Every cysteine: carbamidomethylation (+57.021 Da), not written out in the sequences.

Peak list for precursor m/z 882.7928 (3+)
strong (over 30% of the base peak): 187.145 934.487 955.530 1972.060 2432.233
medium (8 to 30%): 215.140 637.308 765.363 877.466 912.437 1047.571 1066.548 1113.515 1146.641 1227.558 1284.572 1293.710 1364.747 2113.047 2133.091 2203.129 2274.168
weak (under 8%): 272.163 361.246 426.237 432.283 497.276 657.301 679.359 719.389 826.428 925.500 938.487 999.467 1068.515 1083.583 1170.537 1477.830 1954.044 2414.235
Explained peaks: 187.145 is a2, 215.140 is b2, 272.163 is b3, 361.246 is y3, 426.237 is b5-H2O, 432.283 is y4, 497.276 is b6-H2O, 657.301 is b7-H2O, 679.359 is int(PPYHIA), 719.389 is y7, 877.466 is y9, 934.487 is y10, 1047.571 is y11, 1066.548 is y20^2, 1146.641 is y12, 1293.710 is y13, 1364.747 is y14, 1477.830 is y15, 1954.044 is y19-H2O, 1972.060 is y19, 2203.129 is y21, 2274.168 is y22, 2414.235 is y24-H2O, 2432.233 is y24
Best candidate: TLGTAACPPYHIAFVIGGTSAEATLK [99%]
Modified residues: only the fixed ones
Share of listed intensity explained: 72%
Bonds covered: 16 of 25
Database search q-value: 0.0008
Neutral mass: 2645.357 Da
Order not fixed by the main ion series: T1-L2, P8-H11, G18-T19, S20-E22, T24-K26

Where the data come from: Source species: Enterobacter cloacae. Experimental condition: strain: ATCC 23355; material: cell lysate; extract: streptavidin enrichment of click-labelled proteins. Proteolysis: trypsin. MS/MS acquired on Q Exactive Plus. Processing: isotope clusters collapsed and converted to charge 1; other peaks left as measured.